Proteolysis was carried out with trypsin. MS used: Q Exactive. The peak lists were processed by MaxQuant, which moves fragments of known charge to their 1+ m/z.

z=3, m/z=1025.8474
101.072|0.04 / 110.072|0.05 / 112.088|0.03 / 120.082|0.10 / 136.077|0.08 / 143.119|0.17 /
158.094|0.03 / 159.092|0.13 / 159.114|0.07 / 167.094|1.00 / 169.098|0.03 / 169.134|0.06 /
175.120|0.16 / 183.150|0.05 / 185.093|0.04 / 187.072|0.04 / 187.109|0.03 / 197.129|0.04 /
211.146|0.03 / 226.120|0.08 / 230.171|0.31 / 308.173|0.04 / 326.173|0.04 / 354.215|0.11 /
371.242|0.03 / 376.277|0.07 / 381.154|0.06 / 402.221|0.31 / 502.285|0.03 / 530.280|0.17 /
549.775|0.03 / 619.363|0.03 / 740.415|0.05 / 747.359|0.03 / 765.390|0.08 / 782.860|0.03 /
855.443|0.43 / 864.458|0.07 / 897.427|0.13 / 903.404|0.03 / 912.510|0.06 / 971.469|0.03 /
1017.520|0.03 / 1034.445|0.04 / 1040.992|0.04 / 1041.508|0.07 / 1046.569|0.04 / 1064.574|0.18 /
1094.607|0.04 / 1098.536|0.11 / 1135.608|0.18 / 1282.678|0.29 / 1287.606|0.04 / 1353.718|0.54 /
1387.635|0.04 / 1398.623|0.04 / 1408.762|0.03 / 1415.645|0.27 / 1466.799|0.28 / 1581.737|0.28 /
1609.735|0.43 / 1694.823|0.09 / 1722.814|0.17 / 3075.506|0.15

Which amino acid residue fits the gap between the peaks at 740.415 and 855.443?
Subtraction gives 115.028, which matches the residue mass of aspartate (D) (115.027).

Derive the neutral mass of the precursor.
A neutral mass of 3074.520 Da follows from (m/z − 1.00728) × 3.

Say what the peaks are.
y1 = 175.120, y3 = 371.242, y7 = 765.390, y8 = 864.458, y10 = 1064.574, y11 = 1135.608, y12 = 1282.678, y13 = 1353.718, y14 = 1466.799, b2 = 402.221, b3 = 530.280, b5 = 740.415, b6 = 855.443, b7 = 1041.508, b8 = 1098.536, b11 = 1415.645, b12 = 1609.735, b13 = 1722.814, b14 2+ = 897.427, y1-NH3 = 158.094, y3-NH3 = 354.215, y10-H2O = 1046.569, b11-NH3 = 1398.623, b17-H2O 2+ = 1040.992, a3 = 502.285, a12 = 1581.737, a13 = 1694.823, precursor = 3075.506, internal VS-CO = 159.114, internal VS-H2O = 169.098, internal PV-CO = 169.134, internal PL-CO = 183.150, internal GE = 187.072, internal VS = 187.109, internal PV = 197.129, internal PL = 211.146, internal QP = 226.120, internal H[Carbamidomethyl]L = 308.173, internal PLD = 326.173, internal GEH[Carbamidomethyl] = 381.154, Imm-Q = 101.072, Imm-H = 110.072, Imm-R-NH3 = 112.088, Imm-F = 120.082, Imm-Y = 136.077, Imm-W = 159.092, tag ion = 230.171

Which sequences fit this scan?
[TMT6plex]-GDQPLDWGMGEH[Carbamidomethyl]LAFASLVSSGYPVR
Assignment confidence: strong, 90%
Other contenders: none close

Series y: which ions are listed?
y1, y3, y7, y8, y10, y11, y12, y13 and y14.

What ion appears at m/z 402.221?
The ion observed at m/z 402.221 is b2. It represents the first 2 residues (GD), charge 1+.